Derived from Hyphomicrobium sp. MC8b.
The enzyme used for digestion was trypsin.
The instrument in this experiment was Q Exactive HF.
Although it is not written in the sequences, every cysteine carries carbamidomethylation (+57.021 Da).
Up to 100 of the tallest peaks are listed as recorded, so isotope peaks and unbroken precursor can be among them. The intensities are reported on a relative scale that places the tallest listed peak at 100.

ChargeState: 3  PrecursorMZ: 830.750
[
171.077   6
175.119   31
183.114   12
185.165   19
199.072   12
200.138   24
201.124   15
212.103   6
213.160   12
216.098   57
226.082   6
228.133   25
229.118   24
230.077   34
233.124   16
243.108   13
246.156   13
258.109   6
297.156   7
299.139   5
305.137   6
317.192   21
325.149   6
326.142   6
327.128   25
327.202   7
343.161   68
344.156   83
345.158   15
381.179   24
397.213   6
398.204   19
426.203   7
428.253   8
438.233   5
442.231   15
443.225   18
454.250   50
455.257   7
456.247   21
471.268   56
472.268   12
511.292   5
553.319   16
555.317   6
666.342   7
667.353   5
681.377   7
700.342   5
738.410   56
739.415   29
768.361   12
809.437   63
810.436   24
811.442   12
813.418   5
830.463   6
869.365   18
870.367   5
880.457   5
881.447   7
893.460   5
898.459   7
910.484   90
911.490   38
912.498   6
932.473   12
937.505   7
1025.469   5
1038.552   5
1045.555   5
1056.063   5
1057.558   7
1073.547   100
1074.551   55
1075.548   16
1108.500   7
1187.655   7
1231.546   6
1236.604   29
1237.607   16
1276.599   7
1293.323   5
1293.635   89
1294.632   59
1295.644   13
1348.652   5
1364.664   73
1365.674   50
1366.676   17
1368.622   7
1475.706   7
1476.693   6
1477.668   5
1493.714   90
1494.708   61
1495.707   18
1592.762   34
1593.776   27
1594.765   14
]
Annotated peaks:
y1 +R: 175.119
y2 +A: 246.156
y3 +A: 317.192
y4 +H: 454.250
y5 +V: 553.319
y6 +Q: 681.377
y8 +AG: 809.437
y9 +T: 910.484
y10 +Y: 1073.547
y11 +Y: 1236.604
y12 +G: 1293.635
y13 +A: 1364.664
y14 +E: 1493.714
y15 +V: 1592.762
b2 +TN: 216.098
b3 +Q: 344.156
b4 +V: 443.225
b8: 898.459
y9-NH3: 893.460
y12-NH3: 1276.599
y14-H2O: 1475.706
b2-NH3: 199.072
b3-H2O: 326.142
b3-NH3: 327.128
b4-NH3: 426.203
b7-NH3: 768.361
b8-H2O: 880.457
internal-VL-CO: 185.165
internal-QV-CO: 200.138
internal-LD-CO: 201.124
internal-VL: 213.160
internal-QV: 228.133
internal-LD: 229.118
internal-DN: 230.077
internal-NQ: 243.108
internal-EAG: 258.109
internal-NLV: 327.202
internal-LDN: 343.161
internal-VLDN: 442.231
internal-QVLD: 456.247
b3 iso1: 345.158
y4 iso1: 455.257
y8 iso1: 810.436
y8 iso2: 811.442
y9 iso1: 911.490
y9 iso2: 912.498
y10 iso1: 1074.551
y10 iso2: 1075.548
y11 iso1: 1237.607
y12 iso1: 1294.632
y12 iso2: 1295.644
y13 iso1: 1365.674
y13 iso2: 1366.676
y14 iso1: 1494.708
y14 iso2: 1495.707
y15 iso1: 1593.776
Best candidate: TNQVLDNLVEAGYYTAGQVHAAR
Reliability: 0.99
Other candidates: -
Monoisotopic mass: 2489.2299 Da
Bond coverage: 17 of 22
From protein: Penicillin-binding protein (HYPDE_32148, N0B3M1)
Precursor neutral mass: 2489.228 Da
Residues whose order the peaks leave open: T1-N2, L5-L8, A16-G17